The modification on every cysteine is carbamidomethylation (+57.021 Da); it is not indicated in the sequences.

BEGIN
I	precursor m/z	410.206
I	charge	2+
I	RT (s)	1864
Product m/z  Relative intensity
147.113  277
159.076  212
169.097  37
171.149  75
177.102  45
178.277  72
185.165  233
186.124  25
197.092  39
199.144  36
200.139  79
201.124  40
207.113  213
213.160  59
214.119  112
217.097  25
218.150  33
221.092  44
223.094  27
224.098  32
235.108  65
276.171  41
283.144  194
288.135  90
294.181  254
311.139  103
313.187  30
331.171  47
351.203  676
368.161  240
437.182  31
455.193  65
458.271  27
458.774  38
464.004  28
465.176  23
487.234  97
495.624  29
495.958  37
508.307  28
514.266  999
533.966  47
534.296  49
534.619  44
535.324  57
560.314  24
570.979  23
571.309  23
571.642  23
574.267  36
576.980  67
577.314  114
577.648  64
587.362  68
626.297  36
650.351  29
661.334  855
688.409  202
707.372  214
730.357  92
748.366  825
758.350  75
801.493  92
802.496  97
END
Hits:
1. ASFYGFK (near certain, 99%)
Calculated monoisotopic mass: 818.3963 Da
Matched intensity: 66%
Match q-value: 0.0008
Neutral mass: 818.397 Da
Order not fixed by the main ion series: none
Interpreted peaks:
147.11 y1
294.18 y2
351.20 y3
514.27 y4
661.33 y5
331.17 y5²⁺
748.37 y6
159.08 b2
276.17 y2-H2O
730.36 y6-H2O
288.14 b3-H2O
207.11 int. SF-CO
217.10 int. SF-H2O
221.09 int. YG
235.11 int. SF
283.14 int. FY-CO
311.14 int. FY
368.16 int. FYG
455.19 int. SFYG

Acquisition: The study covers Homo sapiens and Mus musculus. Sample conditions: genotype: JMJD5 catalytically dead mutant. enzyme=trypsin. Data were collected with HCD fragmentation on Orbitrap Fusion Lumos.